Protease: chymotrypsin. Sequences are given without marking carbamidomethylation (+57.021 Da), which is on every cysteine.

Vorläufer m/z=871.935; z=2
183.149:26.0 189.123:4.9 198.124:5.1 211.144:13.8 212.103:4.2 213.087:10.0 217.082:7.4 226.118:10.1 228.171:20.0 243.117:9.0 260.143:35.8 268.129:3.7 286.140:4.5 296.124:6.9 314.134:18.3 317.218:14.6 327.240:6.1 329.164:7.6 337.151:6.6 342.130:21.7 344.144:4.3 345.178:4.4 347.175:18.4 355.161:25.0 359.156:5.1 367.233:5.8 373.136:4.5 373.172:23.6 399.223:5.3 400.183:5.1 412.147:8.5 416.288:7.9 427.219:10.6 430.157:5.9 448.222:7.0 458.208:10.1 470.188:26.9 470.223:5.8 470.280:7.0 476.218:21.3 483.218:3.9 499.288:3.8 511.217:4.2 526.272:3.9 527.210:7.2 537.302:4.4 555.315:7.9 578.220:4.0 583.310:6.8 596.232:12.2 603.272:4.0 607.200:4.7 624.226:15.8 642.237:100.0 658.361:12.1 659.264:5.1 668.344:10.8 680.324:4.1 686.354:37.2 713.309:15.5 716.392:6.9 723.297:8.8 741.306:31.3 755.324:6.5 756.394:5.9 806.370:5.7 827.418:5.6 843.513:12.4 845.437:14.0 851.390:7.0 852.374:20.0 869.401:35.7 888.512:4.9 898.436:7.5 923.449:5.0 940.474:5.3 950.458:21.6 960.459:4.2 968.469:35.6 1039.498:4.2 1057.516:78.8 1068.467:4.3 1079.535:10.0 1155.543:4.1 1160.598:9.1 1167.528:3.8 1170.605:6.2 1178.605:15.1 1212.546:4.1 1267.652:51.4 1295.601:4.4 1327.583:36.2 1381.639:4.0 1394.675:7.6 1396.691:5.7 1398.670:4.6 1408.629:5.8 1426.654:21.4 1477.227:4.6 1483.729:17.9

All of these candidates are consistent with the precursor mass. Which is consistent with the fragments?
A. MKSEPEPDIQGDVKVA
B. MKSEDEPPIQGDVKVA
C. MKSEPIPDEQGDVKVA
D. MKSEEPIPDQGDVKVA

Candidate C, MKSEPIPDEQGDVKVA. The counts of b and y ions that match are 16 for A, 15 for B, 21 for C and 15 for D.

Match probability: 99%
Labelled peaks: y2 (189.123), y3 (317.218), y4 (416.288), y7 (716.392), y8 (845.437), y9 (960.459), y10 (1057.516), y11 (1170.605), y12 (1267.652), y13 (1396.691), y14 (1483.729), b2 (260.143), b3 (347.175), b4 (476.218), b6 (686.354), b8 (898.436), b10 (1155.543), b11 (1212.546), b12 (1327.583), b13 (1426.654), b15^2 (827.418), y10-H2O (1039.498), b2-NH3 (243.117), b3-H2O (329.164), b4-H2O (458.208), b6-H2O (668.344), b13-H2O (1408.629), a4 (448.222), a6 (658.361), SEP-H2O internal (296.124), SEP internal (314.134), VKV internal (327.240), PDE internal (342.130), KSE internal (345.178), DEQ internal (373.136), QGDV internal (400.183), SEPI internal (427.219), DEQG internal (430.157), PDEQ internal (470.188), PDEQG internal (527.210), PDEQGD internal (642.237), PIPDEQ internal (680.324)